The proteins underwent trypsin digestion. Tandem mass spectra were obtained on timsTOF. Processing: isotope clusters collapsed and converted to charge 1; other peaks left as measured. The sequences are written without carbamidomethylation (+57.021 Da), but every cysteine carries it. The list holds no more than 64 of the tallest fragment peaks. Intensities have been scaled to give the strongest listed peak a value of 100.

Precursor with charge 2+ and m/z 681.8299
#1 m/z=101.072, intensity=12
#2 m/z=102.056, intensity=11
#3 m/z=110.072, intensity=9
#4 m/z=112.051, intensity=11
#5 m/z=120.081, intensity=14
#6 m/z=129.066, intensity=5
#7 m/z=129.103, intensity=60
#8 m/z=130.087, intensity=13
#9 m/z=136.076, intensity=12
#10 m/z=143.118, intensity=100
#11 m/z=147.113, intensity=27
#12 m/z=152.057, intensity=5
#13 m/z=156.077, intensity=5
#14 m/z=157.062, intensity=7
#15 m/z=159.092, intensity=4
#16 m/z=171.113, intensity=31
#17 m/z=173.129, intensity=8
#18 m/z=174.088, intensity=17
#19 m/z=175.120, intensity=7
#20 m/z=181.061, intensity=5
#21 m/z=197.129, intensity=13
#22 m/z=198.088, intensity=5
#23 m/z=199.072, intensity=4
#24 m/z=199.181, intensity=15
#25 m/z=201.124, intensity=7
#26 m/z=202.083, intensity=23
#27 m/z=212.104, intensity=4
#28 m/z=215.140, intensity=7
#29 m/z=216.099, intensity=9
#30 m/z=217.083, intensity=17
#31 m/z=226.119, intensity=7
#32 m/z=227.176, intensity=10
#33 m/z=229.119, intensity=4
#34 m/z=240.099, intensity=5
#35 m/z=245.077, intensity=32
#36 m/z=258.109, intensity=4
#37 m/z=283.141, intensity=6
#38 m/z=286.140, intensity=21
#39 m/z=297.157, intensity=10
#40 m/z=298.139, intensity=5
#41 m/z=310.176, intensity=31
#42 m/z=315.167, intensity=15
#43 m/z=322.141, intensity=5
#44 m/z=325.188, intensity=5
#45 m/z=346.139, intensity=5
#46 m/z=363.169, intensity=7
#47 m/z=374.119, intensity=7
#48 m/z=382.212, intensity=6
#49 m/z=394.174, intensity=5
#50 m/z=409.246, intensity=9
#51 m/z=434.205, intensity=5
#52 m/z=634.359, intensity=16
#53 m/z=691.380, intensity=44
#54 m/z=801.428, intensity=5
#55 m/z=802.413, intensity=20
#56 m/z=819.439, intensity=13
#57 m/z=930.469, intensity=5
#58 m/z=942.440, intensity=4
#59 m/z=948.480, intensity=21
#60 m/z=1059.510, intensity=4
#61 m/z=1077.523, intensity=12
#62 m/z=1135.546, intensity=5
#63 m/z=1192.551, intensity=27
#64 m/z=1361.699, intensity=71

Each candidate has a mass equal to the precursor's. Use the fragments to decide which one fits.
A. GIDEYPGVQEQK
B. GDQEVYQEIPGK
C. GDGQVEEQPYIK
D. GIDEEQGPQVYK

D, i.e. GIDEEQGPQVYK. In terms of matched b and y ions, the counts are 6 for A, 1 for B, 1 for C and 11 for D.

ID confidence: near certain, 99%
Peaks accounted for: 101.072 immonium Q, 102.056 immonium E, 129.103 y1-18, 130.087 y1-17, 136.076 immonium Y, 143.118 a2, 147.113 y1, 171.113 b2, 201.124 int. ID-28, 217.083 int. DE-28, 226.119 int. PQ, 229.119 int. ID, 240.099 int. EQ-18, 245.077 int. DE, 258.109 int. EQ, 283.141 int. QGP, 286.140 b3, 310.176 y2, 325.188 int. PQV, 374.119 int. DEE, 382.212 int. GPQV, 409.246 y3, 634.359 y5, 691.380 y6, 802.413 y7-17, 819.439 y7, 930.469 y8-18, 948.480 y8, 1059.510 y9-18, 1077.523 y9, 1192.551 y10